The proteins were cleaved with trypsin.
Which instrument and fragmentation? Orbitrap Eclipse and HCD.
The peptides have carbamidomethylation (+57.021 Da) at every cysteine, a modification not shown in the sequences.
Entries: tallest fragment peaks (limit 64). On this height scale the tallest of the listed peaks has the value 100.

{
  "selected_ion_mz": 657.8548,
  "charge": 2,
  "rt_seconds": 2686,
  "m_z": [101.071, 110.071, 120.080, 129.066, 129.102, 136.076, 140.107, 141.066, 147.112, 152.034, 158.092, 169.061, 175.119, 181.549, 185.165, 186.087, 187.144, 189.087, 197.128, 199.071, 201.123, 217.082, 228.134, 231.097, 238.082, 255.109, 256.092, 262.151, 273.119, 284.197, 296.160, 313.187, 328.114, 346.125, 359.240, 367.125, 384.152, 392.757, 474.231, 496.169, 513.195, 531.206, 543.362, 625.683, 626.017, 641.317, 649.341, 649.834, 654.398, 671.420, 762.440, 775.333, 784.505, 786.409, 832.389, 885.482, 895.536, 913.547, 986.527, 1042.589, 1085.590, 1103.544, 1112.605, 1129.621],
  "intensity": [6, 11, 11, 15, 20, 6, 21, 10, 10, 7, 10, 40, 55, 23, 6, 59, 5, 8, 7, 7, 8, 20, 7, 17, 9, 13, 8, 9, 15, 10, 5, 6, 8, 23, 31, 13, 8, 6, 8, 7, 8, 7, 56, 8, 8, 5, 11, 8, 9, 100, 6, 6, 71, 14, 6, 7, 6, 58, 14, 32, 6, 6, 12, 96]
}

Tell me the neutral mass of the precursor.
Mass (neutral) 1313.695 Da, computed as (m/z − 1.00728) × 2.

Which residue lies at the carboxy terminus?
Arginine [R].

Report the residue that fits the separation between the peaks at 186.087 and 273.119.
Difference 87.032, in line with serine (S) (residue mass 87.032).

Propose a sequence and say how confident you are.
1) GQSEEIQK[Propionyl]K[Propionyl]R | fairly high

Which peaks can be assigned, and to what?
ion	m/z
y1	175.119
y2	359.240
y3	543.362
y4	671.420
y5	784.505
y5²⁺	392.757
y6	913.547
y7	1042.589
y8	1129.621
b2	186.087
b3	273.119
b5	531.206
y4-NH3	654.398
y6-H2O	895.536
y8-NH3	1112.605
b2-NH3	169.061
b3-H2O	255.109
b3-NH3	256.092
b4-H2O	384.152
b5-H2O	513.195
a2	158.092
p-NH3²⁺	649.341
int SE-CO	189.087
int SE-H2O	199.071
int SE	217.082
int QK[Propionyl]	313.187
int SEE-H2O	328.114
int SEE	346.125
imm. Q	101.071

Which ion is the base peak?
m/z 671.420 is y4: the last 4 residues (QKKR), charge 1+.

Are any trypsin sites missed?
No missed cleavages.

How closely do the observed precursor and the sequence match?
Since the calculated m/z is 657.8542, the error works out to +0.8 ppm.